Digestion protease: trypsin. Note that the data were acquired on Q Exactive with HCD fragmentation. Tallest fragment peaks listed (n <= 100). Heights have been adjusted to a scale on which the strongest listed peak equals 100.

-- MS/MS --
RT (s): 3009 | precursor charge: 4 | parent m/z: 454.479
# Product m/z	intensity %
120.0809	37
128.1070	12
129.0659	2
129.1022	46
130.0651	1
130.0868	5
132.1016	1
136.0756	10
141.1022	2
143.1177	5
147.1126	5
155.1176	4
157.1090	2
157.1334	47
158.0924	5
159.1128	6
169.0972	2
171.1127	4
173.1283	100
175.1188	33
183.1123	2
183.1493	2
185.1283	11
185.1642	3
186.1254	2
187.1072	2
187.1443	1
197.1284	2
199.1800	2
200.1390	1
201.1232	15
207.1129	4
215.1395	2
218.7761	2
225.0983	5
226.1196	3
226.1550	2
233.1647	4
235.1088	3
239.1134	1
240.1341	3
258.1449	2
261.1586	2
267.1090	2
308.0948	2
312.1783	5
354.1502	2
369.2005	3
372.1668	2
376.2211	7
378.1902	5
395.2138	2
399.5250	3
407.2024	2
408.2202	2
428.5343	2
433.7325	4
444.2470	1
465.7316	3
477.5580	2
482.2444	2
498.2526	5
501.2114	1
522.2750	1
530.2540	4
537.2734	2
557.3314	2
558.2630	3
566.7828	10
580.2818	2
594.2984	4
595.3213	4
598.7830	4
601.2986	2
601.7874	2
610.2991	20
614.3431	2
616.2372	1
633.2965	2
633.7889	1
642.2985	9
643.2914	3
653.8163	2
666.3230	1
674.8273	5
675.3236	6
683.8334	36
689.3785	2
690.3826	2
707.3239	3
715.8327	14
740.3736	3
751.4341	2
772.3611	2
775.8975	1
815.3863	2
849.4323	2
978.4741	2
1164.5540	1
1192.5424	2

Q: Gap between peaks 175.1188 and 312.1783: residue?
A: They sit 137.0595 apart, and that matches histidine (H) (residue mass 137.0589).

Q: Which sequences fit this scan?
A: TVAIFSHEDRLSM(+15.99)HR
Chance of being right: 99%

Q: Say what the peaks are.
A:
* 173.13 = a2
* 120.08 = immonium F
* 683.83 = y11-CH4SO++
* 175.12 = y1
* 610.30 = y10-CH4SO++
* 201.12 = b2
* 715.83 = y11++
* 566.78 = y9-CH4SO++
* 642.30 = y10++
* 376.22 = y6-CH4SO++
* 498.25 = y8-CH4SO++
* 312.18 = y2
* 158.09 = y1-NH3
* 598.78 = y9++
* 433.73 = y7-CH4SO++
* 530.25 = y8++
* 399.53 = y9+++
* 465.73 = y7++
* 707.32 = y11-NH3++
* 408.22 = y6++
* 751.43 = y6-CH4SO
* 183.11 = b2-H2O
* 482.24 = y4-CH4SO
* 428.53 = y10+++
* 477.56 = y11+++
* 157.11 = y1-H2O
* 395.21 = y3-CH4SO
* 372.17 = FSH internal
* 633.30 = y10-H2O++
* 633.79 = y10-NH3++
* 501.21 = FSHE internal

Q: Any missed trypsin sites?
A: Total missed: 1 (after R10).

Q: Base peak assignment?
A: The ion a2 accounts for m/z 173.1283: the first 2 residues (TV), charge 1+, minus CO.

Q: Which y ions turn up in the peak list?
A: y1, y2, y6, y7, y8, y9, y10 and y11.